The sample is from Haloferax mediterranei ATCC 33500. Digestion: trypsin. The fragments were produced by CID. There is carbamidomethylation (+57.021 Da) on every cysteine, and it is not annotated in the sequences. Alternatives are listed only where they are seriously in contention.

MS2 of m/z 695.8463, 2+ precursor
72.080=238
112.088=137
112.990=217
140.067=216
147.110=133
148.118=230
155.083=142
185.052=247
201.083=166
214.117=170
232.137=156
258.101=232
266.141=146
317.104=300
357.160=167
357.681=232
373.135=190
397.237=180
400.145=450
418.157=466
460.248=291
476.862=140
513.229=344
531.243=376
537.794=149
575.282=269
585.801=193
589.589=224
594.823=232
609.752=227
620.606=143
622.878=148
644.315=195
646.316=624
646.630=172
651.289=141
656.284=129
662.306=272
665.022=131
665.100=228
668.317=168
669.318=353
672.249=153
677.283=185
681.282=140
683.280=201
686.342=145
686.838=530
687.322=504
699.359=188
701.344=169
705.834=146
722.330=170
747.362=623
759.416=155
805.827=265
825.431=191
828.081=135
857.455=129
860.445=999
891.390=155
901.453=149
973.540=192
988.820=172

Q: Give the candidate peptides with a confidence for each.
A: DSGGTILTADEVGR, 99%

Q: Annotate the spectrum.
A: y2 at 232.14, y4 at 460.25, y5 at 575.28, y6 at 646.32, y7 at 747.36, y8 at 860.45, y9 at 973.54, y10++ at 537.79, y12++ at 594.82, b4 at 317.10, b5 at 418.16, b6 at 531.24, b7 at 644.32, y12-H2O++ at 585.80, b5-H2O at 400.15, b6-H2O at 513.23, precursor-H2O++ at 686.84, precursor-NH3++ at 687.32, Imm-V at 72.08, Imm-R-NH3 at 112.09

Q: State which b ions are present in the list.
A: b4, b5, b6 and b7.

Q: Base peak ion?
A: The identity of the m/z 860.445 peak is y8: the last 8 residues (LTADEVGR), charge 1+.

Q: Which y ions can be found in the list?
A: y2, y4, y5, y6, y7, y8, y9, y10 and y12.

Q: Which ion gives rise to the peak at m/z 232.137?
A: The ion y2 accounts for m/z 232.137: the last 2 residues (GR), charge 1+.